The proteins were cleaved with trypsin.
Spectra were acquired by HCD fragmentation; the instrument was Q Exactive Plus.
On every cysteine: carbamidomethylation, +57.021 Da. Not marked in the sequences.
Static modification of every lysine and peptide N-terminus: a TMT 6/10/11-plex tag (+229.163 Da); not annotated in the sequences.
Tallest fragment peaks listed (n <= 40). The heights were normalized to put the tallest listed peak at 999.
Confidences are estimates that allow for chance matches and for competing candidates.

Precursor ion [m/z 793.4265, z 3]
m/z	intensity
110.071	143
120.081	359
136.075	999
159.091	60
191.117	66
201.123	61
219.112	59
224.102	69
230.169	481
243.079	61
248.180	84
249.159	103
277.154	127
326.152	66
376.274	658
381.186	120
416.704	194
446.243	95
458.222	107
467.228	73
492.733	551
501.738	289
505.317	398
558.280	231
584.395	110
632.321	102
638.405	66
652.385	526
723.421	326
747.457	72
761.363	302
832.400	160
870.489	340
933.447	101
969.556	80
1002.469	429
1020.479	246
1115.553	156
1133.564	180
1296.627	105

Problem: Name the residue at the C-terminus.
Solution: Lysine (K).

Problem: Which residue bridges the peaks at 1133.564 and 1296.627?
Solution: Measured gap 163.063 versus residue mass 163.063: a match to tyrosine (Y).

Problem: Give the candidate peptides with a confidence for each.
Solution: SEWEATSIYLVFAFEK
Probability: 0.99

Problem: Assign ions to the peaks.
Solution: Imm-Y at 136.08, y1 at 376.27, y3 at 652.39, tag ion at 230.17, b7-H2O at 1002.47, y2 at 505.32, Imm-F at 120.08, y5 at 870.49, y4 at 723.42, b4 at 761.36, b7 at 1020.48, b8 at 1133.56, b5 at 832.40, b8-H2O at 1115.55, IY internal at 277.15, b9 at 1296.63, IY-CO internal at 249.16, b3 at 632.32, b6 at 933.45, b2 at 446.24, y6 at 969.56, FA-CO internal at 191.12, SI internal at 201.12, Imm-W at 159.09, FA internal at 219.11

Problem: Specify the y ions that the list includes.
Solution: y1, y2, y3, y4, y5 and y6.

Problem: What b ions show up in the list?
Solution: b2, b3, b4, b5, b6, b7, b8 and b9.